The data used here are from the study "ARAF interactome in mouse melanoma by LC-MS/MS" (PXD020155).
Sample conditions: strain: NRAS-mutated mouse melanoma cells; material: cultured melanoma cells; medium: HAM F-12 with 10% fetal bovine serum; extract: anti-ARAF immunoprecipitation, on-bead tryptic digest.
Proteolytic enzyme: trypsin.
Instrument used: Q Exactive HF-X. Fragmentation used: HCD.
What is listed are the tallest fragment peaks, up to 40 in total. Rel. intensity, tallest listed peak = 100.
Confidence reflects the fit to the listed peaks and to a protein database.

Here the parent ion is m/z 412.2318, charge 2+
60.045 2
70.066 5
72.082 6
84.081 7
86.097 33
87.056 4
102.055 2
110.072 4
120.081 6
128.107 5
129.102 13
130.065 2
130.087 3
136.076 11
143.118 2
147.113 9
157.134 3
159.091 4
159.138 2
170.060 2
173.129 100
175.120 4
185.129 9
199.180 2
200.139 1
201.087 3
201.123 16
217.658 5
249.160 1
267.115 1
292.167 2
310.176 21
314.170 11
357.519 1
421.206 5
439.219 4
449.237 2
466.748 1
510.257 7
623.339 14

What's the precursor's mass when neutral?
The value is 822.449 Da, the product of (m/z − 1.00728) and 2.

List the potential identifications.
SILAEYK
Probability: 0.99
Lower-ranked matches: none

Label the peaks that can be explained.
a(1)+	60.045
immonium K-NH3	84.081
immonium L/I	86.097
immonium E	102.055
y(1)-H2O+	129.102
y(1)-NH3+	130.087
immonium Y	136.076
y(1)+	147.113
internal-LA-CO	157.134
a(2)+	173.129
internal-LA	185.129
internal-AE	201.087
b(2)+	201.123
y(2)-H2O+	292.167
y(2)+	310.176
internal-LAE	314.170
y(3)-H2O+	421.206
y(3)+	439.219
y(4)+	510.257
y(5)+	623.339

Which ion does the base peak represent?
m/z 173.129 is assigned as a(2)+, that is, the first 2 residues (SI), charge 1+, minus CO.